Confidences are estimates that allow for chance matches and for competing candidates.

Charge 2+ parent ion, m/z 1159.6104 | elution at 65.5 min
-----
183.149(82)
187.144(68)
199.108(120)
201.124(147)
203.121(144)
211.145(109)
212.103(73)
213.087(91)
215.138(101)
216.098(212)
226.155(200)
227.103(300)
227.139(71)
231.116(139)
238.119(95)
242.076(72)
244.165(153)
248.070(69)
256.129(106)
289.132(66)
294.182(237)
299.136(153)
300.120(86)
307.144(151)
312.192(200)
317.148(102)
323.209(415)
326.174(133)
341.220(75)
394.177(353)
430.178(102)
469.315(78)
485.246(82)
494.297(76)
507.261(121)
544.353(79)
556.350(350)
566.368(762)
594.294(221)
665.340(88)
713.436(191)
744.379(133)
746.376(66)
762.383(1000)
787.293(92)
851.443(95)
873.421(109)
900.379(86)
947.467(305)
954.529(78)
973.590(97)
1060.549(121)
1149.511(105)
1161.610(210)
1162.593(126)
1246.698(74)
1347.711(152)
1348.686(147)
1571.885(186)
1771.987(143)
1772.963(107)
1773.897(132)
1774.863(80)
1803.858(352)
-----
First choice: VMTQSPLTLSVTIGQPASISC[+57.0215]K
Match confidence: very strong
Lower-ranked matches: nothing close
Calculated mass: 2317.2022 Da
Error: +1.8 ppm
Matched intensity: 42%
Backbone bonds with an ion: 12 of 21
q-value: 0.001
Peaks accounted for: {"307.14": "y2", "394.18": "y3", "507.26": "y4", "594.29": "y5", "665.34": "y6", "762.38": "y7", "947.47": "y9", "1060.55": "y10", "1161.61": "y11", "1347.71": "y13", "1771.99": "y17", "231.12": "b2", "289.13": "y2-H2O", "744.38": "y7-H2O", "873.42": "y8-NH3", "203.12": "a2", "238.12": "internal-PAS-H2O", "256.13": "internal-PAS", "294.18": "internal-PLT-H2O", "299.14": "internal-TQS-H2O", "312.19": "internal-PLT", "317.15": "internal-TQS"}

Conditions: For digestion, trypsin was used. Mass spectrometer Q Exactive, fragmentation HCD.